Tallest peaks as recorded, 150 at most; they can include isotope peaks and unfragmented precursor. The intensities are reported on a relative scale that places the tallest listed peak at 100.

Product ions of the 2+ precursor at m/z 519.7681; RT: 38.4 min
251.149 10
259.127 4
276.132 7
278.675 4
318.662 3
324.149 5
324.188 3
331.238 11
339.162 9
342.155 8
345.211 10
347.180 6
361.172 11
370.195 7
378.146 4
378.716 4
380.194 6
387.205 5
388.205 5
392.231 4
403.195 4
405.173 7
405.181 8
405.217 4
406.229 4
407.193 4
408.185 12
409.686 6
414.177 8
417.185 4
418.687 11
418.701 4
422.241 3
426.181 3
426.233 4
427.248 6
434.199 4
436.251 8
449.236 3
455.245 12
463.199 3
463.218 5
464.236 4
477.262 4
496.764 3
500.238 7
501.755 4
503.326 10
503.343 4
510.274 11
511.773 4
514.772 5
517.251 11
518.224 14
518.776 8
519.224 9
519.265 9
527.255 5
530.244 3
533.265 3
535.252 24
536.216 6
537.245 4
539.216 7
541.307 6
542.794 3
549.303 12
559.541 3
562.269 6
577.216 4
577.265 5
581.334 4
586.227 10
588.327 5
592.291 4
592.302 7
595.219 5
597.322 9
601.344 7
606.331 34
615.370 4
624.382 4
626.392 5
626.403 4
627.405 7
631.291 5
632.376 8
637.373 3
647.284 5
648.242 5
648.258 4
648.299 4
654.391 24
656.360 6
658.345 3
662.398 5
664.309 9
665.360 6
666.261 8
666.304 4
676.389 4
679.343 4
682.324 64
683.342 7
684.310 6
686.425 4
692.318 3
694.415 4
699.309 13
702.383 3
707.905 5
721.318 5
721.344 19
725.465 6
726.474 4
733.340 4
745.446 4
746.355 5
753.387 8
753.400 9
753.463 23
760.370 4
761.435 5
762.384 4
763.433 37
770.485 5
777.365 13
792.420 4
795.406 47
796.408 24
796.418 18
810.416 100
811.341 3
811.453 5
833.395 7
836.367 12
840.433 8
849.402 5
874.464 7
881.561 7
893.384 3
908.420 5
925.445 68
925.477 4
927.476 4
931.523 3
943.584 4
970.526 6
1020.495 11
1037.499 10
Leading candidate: IDGFGSMALK, probability 0.99
Modifications: none
Calculated mass: 1037.5216 Da
Bonds covered: 7 of 9
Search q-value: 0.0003
Measured neutral mass: 1037.522 Da
Order not fixed by the main ion series: A8-K10
Assignments:
y3 331.238
y9++ 463.218
y5 549.303
b6 577.265
y6-H2O 588.327
y6 606.331
y7 753.400
y8-H2O 792.420
y8 810.416
y9-NH3 908.420
y9 925.445

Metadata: Sample origin: Chryseobacterium nematophagum. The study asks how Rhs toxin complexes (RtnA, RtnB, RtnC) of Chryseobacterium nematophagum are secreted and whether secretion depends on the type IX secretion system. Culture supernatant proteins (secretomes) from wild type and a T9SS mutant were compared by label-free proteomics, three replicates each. Sample conditions: material: culture supernatant (secreted proteins); time: overnight culture; extract: TCA precipitation. Digestion protease: trypsin. Source instrument: timsTOF HT.